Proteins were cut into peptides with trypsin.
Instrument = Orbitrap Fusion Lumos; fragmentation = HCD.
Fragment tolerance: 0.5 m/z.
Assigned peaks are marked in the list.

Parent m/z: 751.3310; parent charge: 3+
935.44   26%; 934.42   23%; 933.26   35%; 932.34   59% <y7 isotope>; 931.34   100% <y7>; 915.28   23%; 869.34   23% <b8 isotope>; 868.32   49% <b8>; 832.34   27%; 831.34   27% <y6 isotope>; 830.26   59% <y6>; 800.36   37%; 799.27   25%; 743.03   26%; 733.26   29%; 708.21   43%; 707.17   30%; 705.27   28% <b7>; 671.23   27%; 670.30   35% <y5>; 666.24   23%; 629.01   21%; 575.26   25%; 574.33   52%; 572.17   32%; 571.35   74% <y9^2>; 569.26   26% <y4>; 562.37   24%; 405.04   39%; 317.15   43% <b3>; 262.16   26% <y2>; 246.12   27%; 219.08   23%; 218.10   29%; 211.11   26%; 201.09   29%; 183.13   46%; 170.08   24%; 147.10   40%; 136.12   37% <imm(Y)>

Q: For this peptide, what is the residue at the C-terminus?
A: It is arginine (R).

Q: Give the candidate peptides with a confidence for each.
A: MGQVSSDYVGSPITC[Carbamidomethyl]TC[Carbamidomethyl]FSR (confidence 99%)

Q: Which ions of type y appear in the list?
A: y2, y4, y5, y6, y7 and y9.

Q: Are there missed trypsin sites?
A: No missed cleavages.

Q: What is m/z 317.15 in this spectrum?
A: m/z 317.15 is assigned as b3, that is, the first 3 residues (MGQ), charge 1+.